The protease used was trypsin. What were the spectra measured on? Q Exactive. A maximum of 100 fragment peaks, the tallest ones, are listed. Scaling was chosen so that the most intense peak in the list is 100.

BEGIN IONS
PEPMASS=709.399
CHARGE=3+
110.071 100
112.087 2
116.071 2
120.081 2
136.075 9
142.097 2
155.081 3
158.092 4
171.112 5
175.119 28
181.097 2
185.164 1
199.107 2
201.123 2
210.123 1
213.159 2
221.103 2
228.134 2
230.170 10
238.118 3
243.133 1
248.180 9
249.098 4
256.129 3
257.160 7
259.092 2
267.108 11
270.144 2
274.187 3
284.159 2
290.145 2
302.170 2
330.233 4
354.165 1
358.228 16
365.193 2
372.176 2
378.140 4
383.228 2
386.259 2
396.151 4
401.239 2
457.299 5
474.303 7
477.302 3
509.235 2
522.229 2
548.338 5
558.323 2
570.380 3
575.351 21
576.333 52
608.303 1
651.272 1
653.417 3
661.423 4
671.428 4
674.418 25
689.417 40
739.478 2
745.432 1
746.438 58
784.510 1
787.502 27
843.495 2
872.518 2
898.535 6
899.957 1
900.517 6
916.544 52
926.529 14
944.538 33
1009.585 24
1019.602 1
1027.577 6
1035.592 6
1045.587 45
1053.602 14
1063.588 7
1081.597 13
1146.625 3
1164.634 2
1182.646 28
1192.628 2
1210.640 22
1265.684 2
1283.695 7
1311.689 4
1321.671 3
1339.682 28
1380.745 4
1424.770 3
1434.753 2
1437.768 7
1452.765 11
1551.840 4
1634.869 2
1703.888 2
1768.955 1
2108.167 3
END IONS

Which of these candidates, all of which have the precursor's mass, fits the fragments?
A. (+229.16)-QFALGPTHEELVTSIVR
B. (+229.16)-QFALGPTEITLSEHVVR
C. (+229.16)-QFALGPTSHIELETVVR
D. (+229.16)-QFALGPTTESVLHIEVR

It's A: (+229.16)-QFALGPTHEELVTSIVR.

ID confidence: 99%
Peak identities:
- 175.119: y1
- 274.187: y2
- 474.303: y4
- 575.351: y5
- 674.418: y6
- 787.502: y7
- 916.544: y8
- 1045.587: y9
- 1182.646: y10
- 1283.695: y11
- 1380.745: y12
- 1437.768: y13
- 1768.955: y16
- 358.228: b1
- 576.333: b3
- 689.417: b4
- 746.438: b5
- 843.495: b6
- 944.538: b7
- 1081.597: b8
- 1210.640: b9
- 1339.682: b10
- 1452.765: b11
- 1551.840: b12
- 158.092: y1-NH3
- 257.160: y2-NH3
- 898.535: y8-H2O
- 1027.577: y9-H2O
- 1164.634: y10-H2O
- 1265.684: y11-H2O
- 558.323: b3-H2O
- 926.529: b7-H2O
- 1063.588: b8-H2O
- 1192.628: b9-H2O
- 1321.671: b10-H2O
- 1434.753: b11-H2O
- 1634.869: b13-H2O
- 330.233: a1
- 477.302: a2
- 548.338: a3
- 661.423: a4
- 1053.602: a8
- 1311.689: a10
- 1424.770: a11
- 155.081: internal GP
- 171.112: internal LG
- 181.097: internal PT-H2O
- 185.164: internal LV-CO
- 199.107: internal PT
- 201.123: internal VT
- 213.159: internal LV
- 238.118: internal GPT-H2O
- 243.133: internal EL
- 249.098: internal HE-H2O
- 256.129: internal GPT
- 259.092: internal EE
- 267.108: internal HE
- 284.159: internal TSI-H2O
- 302.170: internal TSI
- 354.165: internal EEL-H2O
- 372.176: internal EEL
- 378.140: internal HEE-H2O
- 396.151: internal HEE
- 401.239: internal LVTS
- 509.235: internal HEEL
- 110.071: imm. H
- 112.087: imm. R-NH3
- 120.081: imm. F
- 230.170: tag ion